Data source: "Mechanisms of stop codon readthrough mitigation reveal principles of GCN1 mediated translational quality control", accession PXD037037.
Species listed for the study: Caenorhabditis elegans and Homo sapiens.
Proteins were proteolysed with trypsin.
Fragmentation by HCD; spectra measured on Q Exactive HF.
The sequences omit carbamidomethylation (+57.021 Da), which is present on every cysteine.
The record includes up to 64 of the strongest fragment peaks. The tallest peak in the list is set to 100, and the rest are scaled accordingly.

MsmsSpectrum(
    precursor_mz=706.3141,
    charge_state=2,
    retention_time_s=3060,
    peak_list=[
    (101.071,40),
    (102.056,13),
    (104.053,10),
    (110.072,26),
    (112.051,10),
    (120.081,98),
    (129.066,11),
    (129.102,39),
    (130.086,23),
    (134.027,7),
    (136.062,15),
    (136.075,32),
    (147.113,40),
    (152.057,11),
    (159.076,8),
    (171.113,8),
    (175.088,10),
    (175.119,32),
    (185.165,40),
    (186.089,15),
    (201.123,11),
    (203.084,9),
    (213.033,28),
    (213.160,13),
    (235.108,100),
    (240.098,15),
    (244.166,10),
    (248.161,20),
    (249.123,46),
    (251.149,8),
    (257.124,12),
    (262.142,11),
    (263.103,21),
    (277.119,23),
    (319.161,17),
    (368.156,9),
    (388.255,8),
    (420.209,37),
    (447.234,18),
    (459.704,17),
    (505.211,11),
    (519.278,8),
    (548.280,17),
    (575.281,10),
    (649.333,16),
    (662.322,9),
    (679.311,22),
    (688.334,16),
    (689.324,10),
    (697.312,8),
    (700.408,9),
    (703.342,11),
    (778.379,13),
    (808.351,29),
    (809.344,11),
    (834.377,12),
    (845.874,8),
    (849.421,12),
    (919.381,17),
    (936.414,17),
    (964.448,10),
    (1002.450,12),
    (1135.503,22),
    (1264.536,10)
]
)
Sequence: FEGNDAECTAGLK (confidence 99%)
Modified residues: only the fixed ones; Elemental formula: C58H90N16O23S; Theoretical neutral mass: 1410.6085 Da; Error: +3.6 ppm; Share of listed intensity explained: 31%; Cleavages seen: 8 of 12; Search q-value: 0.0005; Organism: Caenorhabditis elegans; Order not shown by the fragments: G3-N4, C8-T9, A10-L12
Fragment ions: 102.056: E immonium, 120.081: F immonium, 129.102: y(1)-H2O, 130.086: y(1)-NH3, 147.113: y(1), 249.123: a(2), 277.119: b(2), 388.255: y(4), 649.333: y(6), 697.312: precursor-H2O++, 778.379: y(7), 849.421: y(8), 964.448: y(9), 1135.503: y(11), 1264.536: y(12)